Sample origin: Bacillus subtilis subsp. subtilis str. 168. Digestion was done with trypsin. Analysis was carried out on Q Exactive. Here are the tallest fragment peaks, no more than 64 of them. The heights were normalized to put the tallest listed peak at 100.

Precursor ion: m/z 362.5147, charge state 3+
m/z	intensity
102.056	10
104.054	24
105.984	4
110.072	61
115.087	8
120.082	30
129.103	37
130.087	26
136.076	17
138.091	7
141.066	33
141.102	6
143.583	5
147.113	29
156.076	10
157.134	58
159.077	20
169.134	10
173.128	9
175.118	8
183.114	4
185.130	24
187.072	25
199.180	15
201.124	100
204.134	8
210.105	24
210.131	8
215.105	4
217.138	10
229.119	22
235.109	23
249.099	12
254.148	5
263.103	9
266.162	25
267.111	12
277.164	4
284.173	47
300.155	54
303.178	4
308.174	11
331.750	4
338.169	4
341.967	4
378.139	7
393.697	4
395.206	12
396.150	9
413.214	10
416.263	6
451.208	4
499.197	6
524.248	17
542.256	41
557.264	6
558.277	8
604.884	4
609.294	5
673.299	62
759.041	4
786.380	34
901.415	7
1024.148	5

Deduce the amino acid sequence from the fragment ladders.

Precursor record: m/z 362.5147 | charge 3+ | neutral mass 1084.522 Da.

y fragments, read from the C-terminus, starting with one water and one proton (19.018):
y1 147.113: +128.095 = K
y2 284.173: +137.060 = H
y3 413.214: +129.041 = E
y4 542.256: +129.042 = E
y5 673.299: +131.043 = M
y6 786.380: +113.081 = L/I
y7 901.415: +115.035 = D
End of the y ladder to MH+: 184.11 = a mass that would fit A + L/I

b ladder, starting at 1.007 for a proton, read from the N-terminus:
b2 185.130: +184.123 = a mass that would fit A + L/I
b3 300.155: +115.025 = D

The steps fix [184.123 Da]DLMEEHK, where a mass stands for residues that they leave open. Each L may be isoleucine.

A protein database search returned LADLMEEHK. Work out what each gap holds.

184.123 Da is LA, whose residues add up to 184.121.
Calculated mass 1084.522 Da; observed 1084.522 Da.

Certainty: 99%
Identified fragments: 201.12 [DL-CO internal], 673.30 [y5], 110.07 [immonium H], 157.13 [a2], 300.16 [b3], 284.17 [y2], 542.26 [y4], 129.10 [y1-H2O], 786.38 [y6], 147.11 [y1], 130.09 [y1-NH3], 187.07 [AD internal], 266.16 [y2-H2O], 104.05 [immonium M], 185.13 [b2], 229.12 [DL internal], 159.08 [AD-CO internal], 524.25 [y4-H2O], 395.21 [y3-H2O], 267.11 [EH internal], 249.10 [EH-H2O internal], 102.06 [immonium E], 413.21 [y3], 396.15 [EEH internal], 901.42 [y7], 378.14 [EEH-H2O internal], 451.21 [y7++], 393.70 [y6++]